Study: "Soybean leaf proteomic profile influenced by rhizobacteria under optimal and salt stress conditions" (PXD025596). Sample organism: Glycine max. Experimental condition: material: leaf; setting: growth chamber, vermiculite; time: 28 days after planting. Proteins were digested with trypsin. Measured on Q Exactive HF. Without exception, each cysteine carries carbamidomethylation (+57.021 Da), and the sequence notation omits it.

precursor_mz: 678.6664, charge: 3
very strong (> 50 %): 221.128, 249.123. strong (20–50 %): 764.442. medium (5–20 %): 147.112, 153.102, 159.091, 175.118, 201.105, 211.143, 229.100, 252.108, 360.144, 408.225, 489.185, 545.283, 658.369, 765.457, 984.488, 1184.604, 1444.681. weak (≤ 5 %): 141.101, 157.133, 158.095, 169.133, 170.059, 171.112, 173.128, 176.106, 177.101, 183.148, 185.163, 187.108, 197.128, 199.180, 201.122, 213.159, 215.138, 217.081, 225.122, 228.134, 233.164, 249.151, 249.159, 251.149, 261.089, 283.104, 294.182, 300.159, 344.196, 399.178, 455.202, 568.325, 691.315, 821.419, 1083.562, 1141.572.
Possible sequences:
* TFLPMMETVYYIHNFK (confidence 0.99)
Elemental formula: C97H140N20O24S2
Calculated monoisotopic mass: 2032.9791 Da
Precursor mass error: -0.8 ppm
Intensity explained: 65%
Cleavages seen: 11 of 15
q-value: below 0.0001
From protein: DUF1995 domain-containing protein (LOC100805878, I1J818)
Taxon: Glycine max
Residues the ladder does not order: T1-F2, L3-M5, M6-E7
Matched peaks: 147.112 is y1, 173.128 is int. TV-28, 183.148 is int. LP-28, 201.105 is int. PM-28, 201.122 is int. TV, 211.143 is int. LP, 221.128 is a2, 229.100 is int. PM, 249.123 is b2, 251.149 is int. IH, 252.108 is int. HN, 261.089 is int. ME, 294.182 is y2, 344.196 is b3-18, 399.178 is int. HNF, 408.225 is y3, 489.185 is int. PMME, 545.283 is y4, 658.369 is y5, 821.419 is y6, 984.488 is y7, 1083.562 is y8, 1184.604 is y9, 1444.681 is y11